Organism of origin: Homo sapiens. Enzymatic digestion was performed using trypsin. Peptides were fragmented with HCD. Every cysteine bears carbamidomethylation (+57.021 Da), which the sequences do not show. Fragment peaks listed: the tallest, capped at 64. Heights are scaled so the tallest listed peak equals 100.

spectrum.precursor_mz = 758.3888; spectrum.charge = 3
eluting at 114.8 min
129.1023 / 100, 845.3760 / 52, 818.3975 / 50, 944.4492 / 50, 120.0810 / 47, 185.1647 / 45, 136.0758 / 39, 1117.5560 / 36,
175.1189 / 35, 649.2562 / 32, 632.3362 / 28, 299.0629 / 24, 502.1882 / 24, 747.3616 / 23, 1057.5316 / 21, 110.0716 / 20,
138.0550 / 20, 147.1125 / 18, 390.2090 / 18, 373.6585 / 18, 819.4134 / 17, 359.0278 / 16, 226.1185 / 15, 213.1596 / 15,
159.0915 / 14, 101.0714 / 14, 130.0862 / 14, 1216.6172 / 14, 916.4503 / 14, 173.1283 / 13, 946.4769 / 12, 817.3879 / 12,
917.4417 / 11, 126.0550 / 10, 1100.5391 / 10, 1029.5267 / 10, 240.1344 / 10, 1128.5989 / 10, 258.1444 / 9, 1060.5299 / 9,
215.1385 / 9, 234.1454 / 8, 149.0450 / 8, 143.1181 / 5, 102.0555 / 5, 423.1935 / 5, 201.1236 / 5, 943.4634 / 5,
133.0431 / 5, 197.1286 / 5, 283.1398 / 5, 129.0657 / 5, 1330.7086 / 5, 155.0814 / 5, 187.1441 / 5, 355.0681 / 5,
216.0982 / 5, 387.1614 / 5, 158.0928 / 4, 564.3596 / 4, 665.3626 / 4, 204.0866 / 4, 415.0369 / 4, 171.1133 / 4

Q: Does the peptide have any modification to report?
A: No, nothing to report.

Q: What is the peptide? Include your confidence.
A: DRDDFPVVLVGNKADLESQR
Confidence: near certain, 99%

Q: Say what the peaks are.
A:
101.0714  Imm-Q
102.0555  Imm-E
120.0810  Imm-F
158.0928  y1-NH3
175.1189  y1
185.1647  int VL-CO
197.1286  int PV
213.1596  int VL
216.0982  int SQ
373.6585  b6 2+
387.1614  b3
390.2090  y3
423.1935  b7 2+
502.1882  b4
632.3362  y5
649.2562  b5
665.3626  y12 2+
747.3616  y6
817.3879  a7
818.3975  y7
845.3760  b7
916.4503  a8
944.4492  b8
1057.5316  b9
1060.5299  y9
1100.5391  y10-NH3
1117.5560  y10
1216.6172  y11

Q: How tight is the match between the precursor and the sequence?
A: Against the calculated m/z of 758.3889, the error is -0.1 ppm.

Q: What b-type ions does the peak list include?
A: b3, b4, b5, b6, b7, b8 and b9.

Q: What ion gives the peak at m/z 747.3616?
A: The ion observed at m/z 747.3616 is y6. It represents the last 6 residues (DLESQR), charge 1+.